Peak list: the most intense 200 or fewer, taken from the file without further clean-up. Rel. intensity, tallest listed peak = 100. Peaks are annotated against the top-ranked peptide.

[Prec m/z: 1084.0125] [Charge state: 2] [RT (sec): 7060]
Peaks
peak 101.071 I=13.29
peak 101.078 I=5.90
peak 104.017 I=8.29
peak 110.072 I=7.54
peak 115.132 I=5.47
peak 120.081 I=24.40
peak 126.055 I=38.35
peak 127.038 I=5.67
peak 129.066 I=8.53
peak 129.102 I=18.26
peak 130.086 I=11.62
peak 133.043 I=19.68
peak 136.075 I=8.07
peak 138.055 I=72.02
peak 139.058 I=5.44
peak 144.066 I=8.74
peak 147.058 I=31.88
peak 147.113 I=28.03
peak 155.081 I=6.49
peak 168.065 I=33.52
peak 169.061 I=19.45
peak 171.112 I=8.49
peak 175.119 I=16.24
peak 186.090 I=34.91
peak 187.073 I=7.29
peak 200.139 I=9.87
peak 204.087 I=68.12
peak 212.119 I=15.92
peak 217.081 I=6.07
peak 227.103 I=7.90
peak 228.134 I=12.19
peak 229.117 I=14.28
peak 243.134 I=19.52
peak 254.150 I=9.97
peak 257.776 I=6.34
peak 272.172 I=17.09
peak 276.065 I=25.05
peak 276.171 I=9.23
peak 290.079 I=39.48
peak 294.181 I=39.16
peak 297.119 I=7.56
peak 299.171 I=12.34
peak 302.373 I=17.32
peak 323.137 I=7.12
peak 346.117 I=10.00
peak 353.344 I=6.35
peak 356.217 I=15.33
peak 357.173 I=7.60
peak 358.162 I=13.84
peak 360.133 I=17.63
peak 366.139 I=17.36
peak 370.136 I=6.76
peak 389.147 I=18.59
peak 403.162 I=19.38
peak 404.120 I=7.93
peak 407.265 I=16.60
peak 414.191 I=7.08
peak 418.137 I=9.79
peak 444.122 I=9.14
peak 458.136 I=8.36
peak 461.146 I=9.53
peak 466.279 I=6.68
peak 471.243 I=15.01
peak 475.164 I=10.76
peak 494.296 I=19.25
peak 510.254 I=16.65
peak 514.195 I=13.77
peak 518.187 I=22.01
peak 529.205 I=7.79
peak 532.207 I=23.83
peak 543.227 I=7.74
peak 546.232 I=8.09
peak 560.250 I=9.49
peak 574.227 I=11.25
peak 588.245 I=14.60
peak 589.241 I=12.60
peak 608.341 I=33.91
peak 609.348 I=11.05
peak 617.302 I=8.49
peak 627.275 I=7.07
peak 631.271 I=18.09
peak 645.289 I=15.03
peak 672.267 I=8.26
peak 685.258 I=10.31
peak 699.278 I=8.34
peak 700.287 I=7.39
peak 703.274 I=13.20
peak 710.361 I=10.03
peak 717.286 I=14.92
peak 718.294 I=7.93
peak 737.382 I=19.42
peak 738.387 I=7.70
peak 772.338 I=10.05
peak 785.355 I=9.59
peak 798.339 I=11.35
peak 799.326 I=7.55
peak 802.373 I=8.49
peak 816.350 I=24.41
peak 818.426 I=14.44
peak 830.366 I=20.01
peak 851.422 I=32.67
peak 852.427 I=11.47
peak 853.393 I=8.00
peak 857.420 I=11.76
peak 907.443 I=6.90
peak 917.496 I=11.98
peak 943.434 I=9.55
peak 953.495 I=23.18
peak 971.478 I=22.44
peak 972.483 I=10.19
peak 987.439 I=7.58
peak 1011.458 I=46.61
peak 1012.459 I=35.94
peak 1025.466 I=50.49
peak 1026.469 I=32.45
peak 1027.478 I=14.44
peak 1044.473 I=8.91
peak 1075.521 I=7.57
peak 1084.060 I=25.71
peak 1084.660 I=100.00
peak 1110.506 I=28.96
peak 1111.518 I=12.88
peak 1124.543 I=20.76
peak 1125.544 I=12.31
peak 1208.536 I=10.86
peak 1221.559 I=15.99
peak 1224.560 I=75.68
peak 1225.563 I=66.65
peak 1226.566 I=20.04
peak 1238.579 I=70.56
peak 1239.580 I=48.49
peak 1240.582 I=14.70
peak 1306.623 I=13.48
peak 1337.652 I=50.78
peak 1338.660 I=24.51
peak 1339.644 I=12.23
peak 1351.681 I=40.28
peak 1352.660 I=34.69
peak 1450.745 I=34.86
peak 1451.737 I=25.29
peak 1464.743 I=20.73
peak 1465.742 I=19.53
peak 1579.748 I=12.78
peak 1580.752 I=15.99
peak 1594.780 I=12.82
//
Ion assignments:
  147.11 y1+
  294.18 y2+
  407.27 y3+
  494.30 y4+
  608.34 y5+
  737.38 y6+
  851.42 y7+
  1011.46 y8+
  1110.51 y9+
  1224.56 y10+
  1337.65 y11+
  1450.75 y12+
  1579.75 y13+
  186.09 b2+
  360.13 b3+
  475.16 b4+
  588.25 b5+
  717.29 b6+
  830.37 b7+
  129.10 y1-H2O+
  130.09 y1-NH3+
  276.17 y2-H2O+
  169.06 b2-NH3+
  458.14 b4-NH3+
  699.28 b6-H2O+
  560.25 a5+
  802.37 a7+
  356.22 internal-LEL
  358.16 internal-DLE
  403.16 internal-C[+71.0371]DL
  404.12 internal-C[+57.0215]NE
  418.14 internal-QC[+71.0371]D
  471.24 internal-DLEL
  532.21 internal-C[+71.0371]DLE
  101.07 immonium Q
  120.08 immonium F
  133.04 immonium C(cam)
  609.35 y5+ isotope
  700.29 b6-H2O+ isotope
  718.29 b6+ isotope
  738.39 y6+ isotope
  852.43 y7+ isotope
  1012.46 y8+ isotope
  1111.52 y9+ isotope
  1225.56 y10+ isotope
  1226.57 y10+ 2nd isotope
  1338.66 y11+ isotope
  1339.64 y11+ 2nd isotope
  1451.74 y12+ isotope
  1580.75 y13+ isotope
Candidate: GQC[+71.0371]DLELINVC[+57.0215]NENSLFK
ID confidence: 90%
Molecular formula: C91H147N25O32S2 | Explained intensity: 40% | Cleavages seen: 16 of 17 | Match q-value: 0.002 | Measured neutral mass: 2166.010 Da

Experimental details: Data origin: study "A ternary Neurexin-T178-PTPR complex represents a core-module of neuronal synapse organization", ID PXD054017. Species in the dataset: Mus musculus and Rattus norvegicus. Sample conditions: material: brain membrane fraction; treatment: none (input membranes); method: Q Exactive HF-X, HCD top25. Proteins were cut into peptides with trypsin. For these spectra the fragmentation method was HCD.